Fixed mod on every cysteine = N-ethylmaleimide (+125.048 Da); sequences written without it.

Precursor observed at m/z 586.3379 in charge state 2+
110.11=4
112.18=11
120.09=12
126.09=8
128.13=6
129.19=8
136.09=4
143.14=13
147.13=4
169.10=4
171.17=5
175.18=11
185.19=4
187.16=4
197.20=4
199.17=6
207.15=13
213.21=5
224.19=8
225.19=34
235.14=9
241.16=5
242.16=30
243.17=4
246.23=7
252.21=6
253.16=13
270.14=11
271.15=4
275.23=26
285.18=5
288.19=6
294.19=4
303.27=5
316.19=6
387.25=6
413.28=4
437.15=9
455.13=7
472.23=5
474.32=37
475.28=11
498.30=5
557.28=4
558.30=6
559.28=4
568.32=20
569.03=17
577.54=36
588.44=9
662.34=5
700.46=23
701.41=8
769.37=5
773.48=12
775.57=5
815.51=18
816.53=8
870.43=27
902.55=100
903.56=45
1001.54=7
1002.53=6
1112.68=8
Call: (ac)-QVSDLISVLR (likely)
Annotated peaks: 143.14 is a1; 171.17 is b1; 175.18 is y1; 242.16 is a2; 252.21 is b2-H2O; 253.16 is b2-NH3; 270.14 is b2; 288.19 is y2; 294.19 is y5++; 387.25 is y3; 455.13 is b4-NH3; 472.23 is b4; 474.32 is y4; 475.28 is y4 iso1; 557.28 is a5; 568.32 is b5-NH3; 577.54 is p-H2O++; 700.46 is y6; 701.41 is y6 iso1; 815.51 is y7; 816.53 is y7 iso1; 902.55 is y8; 903.56 is y8 iso1; 1001.54 is y9; 1002.53 is y9 iso1

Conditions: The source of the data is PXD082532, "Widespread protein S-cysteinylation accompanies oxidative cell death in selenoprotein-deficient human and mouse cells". Species in the dataset: Homo sapiens and Mus musculus. Sample details: extract: in-gel tryptic digest. Digestion of the proteins employed trypsin. Fragmentation was carried out by HCD, with Orbitrap Fusion Lumos as the instrument. The fragment scans are low resolution (about ±0.5 m/z).